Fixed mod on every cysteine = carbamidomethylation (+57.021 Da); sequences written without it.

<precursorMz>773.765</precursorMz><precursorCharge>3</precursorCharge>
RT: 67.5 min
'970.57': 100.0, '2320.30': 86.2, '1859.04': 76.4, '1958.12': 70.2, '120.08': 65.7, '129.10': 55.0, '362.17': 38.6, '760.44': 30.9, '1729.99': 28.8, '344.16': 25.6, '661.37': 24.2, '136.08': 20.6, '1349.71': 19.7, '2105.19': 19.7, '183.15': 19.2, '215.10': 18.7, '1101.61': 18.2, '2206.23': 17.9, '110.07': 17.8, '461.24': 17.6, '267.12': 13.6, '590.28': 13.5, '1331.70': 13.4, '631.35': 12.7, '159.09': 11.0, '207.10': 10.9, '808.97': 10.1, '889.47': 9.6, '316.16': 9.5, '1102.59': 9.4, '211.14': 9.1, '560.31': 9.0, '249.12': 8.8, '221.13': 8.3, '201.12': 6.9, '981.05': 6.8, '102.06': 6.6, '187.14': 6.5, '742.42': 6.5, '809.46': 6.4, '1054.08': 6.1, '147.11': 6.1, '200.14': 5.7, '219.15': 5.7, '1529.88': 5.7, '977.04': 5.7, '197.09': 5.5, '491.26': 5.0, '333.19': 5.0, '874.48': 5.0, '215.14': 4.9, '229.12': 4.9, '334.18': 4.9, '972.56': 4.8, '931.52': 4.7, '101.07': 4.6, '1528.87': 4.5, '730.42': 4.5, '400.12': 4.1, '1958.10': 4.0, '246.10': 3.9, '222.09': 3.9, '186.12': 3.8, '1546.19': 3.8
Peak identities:
ion	m/z
E immonium	102.06
F immonium	120.08
y1-H2O	129.10
y1	147.11
W immonium	159.09
internal-PL-CO	183.15
b2-H2O	197.09
internal-KA	200.14
internal-LS	201.12
internal-PL	211.14
b2	215.10
internal-TF-CO	221.13
internal-VE	229.12
internal-TF	249.12
y2-NH3	316.16
y2	333.19
a3	334.18
b3-H2O	344.16
b3	362.17
b4	461.24
y4	491.26
b5	590.28
y6	661.37
y7-H2O	742.42
y7	760.44
y15²⁺	808.97
y9	970.57
y10	1101.61
b12-H2O	1331.70
b12	1349.71
y14	1529.88
y16	1729.99
y17	1859.04
y18	1958.12
y19	2105.19
y20	2206.23
Candidate: [+42.0106]-ATFVELSTKAKMPLVGLGTWK - about even, 50%; [+42.0106]-ATFVELSTKAKMPIVGLGTWK - about even, 50%
Neutral mass: 2318.273 Da

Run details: Sample: Mus musculus. Protein cleavage by trypsin. The data come from Q Exactive.